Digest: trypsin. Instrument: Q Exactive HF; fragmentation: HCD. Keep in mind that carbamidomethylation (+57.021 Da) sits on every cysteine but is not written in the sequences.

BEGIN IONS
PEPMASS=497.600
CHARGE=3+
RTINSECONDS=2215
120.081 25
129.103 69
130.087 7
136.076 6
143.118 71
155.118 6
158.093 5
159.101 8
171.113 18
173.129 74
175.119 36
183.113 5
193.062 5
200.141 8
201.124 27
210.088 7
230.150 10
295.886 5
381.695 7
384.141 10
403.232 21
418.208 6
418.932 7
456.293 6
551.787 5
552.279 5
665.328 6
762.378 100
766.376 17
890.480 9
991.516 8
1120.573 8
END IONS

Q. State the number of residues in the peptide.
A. Peptide length = 13 residues.

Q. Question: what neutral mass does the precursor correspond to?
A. Take the m/z, subtract 1.00728, multiply what remains by 3, and you get 1489.778 Da.

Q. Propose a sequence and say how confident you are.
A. {"AVTVETKPFDVER": 0.99}

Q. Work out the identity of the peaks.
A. 120.081: Imm-F; 143.118: a2; 158.093: y1-NH3; 171.113: b2; 173.129: int(VT-CO); 175.119: y1; 183.113: int(VT-H2O); 201.124: int(VT); 230.150: int(TK); 381.695: y6++; 403.232: y3; 551.787: y9-H2O++; 552.279: y9-NH3++; 665.328: y5; 762.378: y6; 890.480: y7; 991.516: y8; 1120.573: y9

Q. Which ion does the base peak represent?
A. m/z 762.378 is identified as y6, representing the last 6 residues (PFDVER), charge 1+.

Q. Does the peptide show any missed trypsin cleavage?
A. The peptide contains none.